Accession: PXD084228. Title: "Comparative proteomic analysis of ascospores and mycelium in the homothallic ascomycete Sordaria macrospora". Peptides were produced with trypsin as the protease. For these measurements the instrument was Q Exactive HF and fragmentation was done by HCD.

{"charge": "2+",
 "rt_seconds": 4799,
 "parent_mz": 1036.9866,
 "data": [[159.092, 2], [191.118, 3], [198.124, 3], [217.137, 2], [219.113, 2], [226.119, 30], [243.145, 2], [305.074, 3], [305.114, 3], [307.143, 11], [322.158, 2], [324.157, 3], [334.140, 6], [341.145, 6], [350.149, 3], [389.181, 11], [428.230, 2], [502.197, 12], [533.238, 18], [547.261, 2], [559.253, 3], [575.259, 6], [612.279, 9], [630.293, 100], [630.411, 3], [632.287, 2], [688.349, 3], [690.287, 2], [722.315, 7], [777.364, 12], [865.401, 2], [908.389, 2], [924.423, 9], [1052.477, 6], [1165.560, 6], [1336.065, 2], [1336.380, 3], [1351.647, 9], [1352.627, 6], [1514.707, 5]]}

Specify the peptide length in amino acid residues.
16 residues in total.

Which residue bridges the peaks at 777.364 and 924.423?
The difference is 147.059, which corresponds to phenylalanine (F), residue mass 147.068.

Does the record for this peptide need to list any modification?
Yes. To be listed: carbamidomethylation on C15.

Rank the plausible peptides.
#1 FADPQYWLQFFPPEC(cam)K [99%]

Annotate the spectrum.
* 159.092 = imm W
* 191.118 = a2
* 198.124 = int(PQ-CO)
* 219.113 = b2
* 226.119 = int(PQ)
* 307.143 = y2
* 324.157 = int(PPE)
* 334.140 = b3
* 341.145 = int(DPQ)
* 350.149 = int(YW)
* 389.181 = int(PQY)
* 428.230 = int(WLQ)
* 533.238 = y4
* 559.253 = b5
* 575.259 = int(PQYW)
* 612.279 = y5-H2O
* 630.293 = y5
* 688.349 = int(PQYWL)
* 722.315 = b6
* 777.364 = y6
* 908.389 = b7
* 924.423 = y7
* 1052.477 = y8
* 1165.560 = y9
* 1351.647 = y10
* 1514.707 = y11

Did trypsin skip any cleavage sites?
There are none.

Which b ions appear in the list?
b2, b3, b5, b6 and b7.

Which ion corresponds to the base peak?
m/z 630.293 is assigned as y5, that is, the last 5 residues (PPECK), charge 1+.

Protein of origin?
leucine--tRNA ligase (SMACR_08166, A0A8S8ZKG9), residues 211 to 226.